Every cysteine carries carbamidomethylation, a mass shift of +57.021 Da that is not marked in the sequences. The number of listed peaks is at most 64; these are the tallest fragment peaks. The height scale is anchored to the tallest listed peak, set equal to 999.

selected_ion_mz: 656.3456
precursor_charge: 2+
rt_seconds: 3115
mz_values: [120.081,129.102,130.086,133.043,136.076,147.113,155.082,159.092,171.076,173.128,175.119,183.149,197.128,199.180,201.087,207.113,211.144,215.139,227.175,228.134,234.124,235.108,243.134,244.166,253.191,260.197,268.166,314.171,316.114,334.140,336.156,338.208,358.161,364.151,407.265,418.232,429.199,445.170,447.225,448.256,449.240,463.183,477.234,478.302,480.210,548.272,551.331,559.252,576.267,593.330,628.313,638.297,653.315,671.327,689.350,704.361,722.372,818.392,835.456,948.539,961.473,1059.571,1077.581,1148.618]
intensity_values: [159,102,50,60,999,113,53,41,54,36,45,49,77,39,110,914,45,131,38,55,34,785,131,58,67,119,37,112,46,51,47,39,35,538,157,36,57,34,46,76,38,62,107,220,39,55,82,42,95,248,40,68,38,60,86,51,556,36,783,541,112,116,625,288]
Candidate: YAELLEDAFLK, confident, 99%
Mods: none; Theoretical neutral mass: 1310.6758 Da; Intensity explained: 84%; Bond coverage: 10 of 10; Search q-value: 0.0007; Source protein: Collagen alpha-1(VI) chain (COL6A1, P12109); Taxon: Homo sapiens
Labelled peaks:
mz,ion
120.08,immonium F
129.10,y1-H2O
130.09,y1-NH3
136.08,immonium Y
147.11,y1
199.18,internal LL-CO
201.09,internal AE
207.11,a2
215.14,internal EL-CO
227.18,internal LL
235.11,b2
243.13,internal EL
260.20,y2
314.17,internal AEL
316.11,internal EDA
334.14,internal DAF
336.16,a3
358.16,internal LED
364.15,b3
407.27,y3
418.23,y7++
429.20,internal LEDA
447.23,internal DAFL
449.24,a4
463.18,internal EDAF
477.23,b4
478.30,y4
593.33,y5
704.36,y6-H2O
722.37,y6
835.46,y7
948.54,y8
1059.57,y9-H2O
1077.58,y9
1148.62,y10

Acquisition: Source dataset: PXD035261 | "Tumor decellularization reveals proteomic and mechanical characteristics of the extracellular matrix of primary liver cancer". The origin of the sample is Homo sapiens. Protein digestion was performed with trypsin. Note that the data were acquired on Orbitrap Fusion Lumos with HCD fragmentation.